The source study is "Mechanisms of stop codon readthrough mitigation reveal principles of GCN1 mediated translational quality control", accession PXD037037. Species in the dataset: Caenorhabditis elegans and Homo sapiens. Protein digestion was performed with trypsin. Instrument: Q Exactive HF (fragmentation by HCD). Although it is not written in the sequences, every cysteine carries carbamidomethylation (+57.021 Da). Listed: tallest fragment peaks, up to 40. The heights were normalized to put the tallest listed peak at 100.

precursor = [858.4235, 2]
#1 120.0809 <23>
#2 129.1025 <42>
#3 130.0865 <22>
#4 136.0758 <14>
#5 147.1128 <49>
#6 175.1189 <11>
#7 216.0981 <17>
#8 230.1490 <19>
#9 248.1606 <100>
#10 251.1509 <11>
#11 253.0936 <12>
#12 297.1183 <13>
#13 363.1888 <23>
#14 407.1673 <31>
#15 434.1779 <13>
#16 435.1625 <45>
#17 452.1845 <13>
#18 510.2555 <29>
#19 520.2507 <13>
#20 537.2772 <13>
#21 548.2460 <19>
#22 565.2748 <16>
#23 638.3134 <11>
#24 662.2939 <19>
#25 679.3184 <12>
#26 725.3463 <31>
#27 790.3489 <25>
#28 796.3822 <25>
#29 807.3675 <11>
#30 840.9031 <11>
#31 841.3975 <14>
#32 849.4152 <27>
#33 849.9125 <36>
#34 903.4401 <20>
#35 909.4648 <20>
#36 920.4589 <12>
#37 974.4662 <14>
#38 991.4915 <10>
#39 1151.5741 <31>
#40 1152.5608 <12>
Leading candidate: QADHLNQLASQFDTK
Match confidence: high
PTMs: none; Theoretical neutral mass: 1714.8275 Da; Intensity explained: 88%; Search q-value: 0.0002; Protein: Rootletin-like coiled-coil domain-containing protein (lfi-1, A0A5E4LWV7); Species: Caenorhabditis elegans; Residues whose order the peaks leave open: Q1-H4
Interpreted peaks: 120.08 is Imm-F, 129.10 is y1-H2O, 130.09 is y1-NH3, 147.11 is y1, 216.10 is int SQ, 230.15 is y2-H2O, 248.16 is y2, 251.15 is int HL, 253.09 is int DH, 297.12 is b3-H2O, 363.19 is y3, 434.18 is b4-H2O, 435.16 is b4-NH3, 452.18 is b4, 510.26 is y4, 537.28 is a5, 548.25 is b5-NH3, 565.27 is b5, 638.31 is y5, 662.29 is b6-NH3, 679.32 is b6, 725.35 is y6, 790.35 is b7-NH3, 796.38 is y7, 807.37 is b7, 849.42 is precursor-H2O(2+), 849.91 is precursor-NH3(2+), 903.44 is b8-NH3, 909.46 is y8, 920.46 is b8, 974.47 is b9-NH3, 991.49 is b9, 1151.57 is y10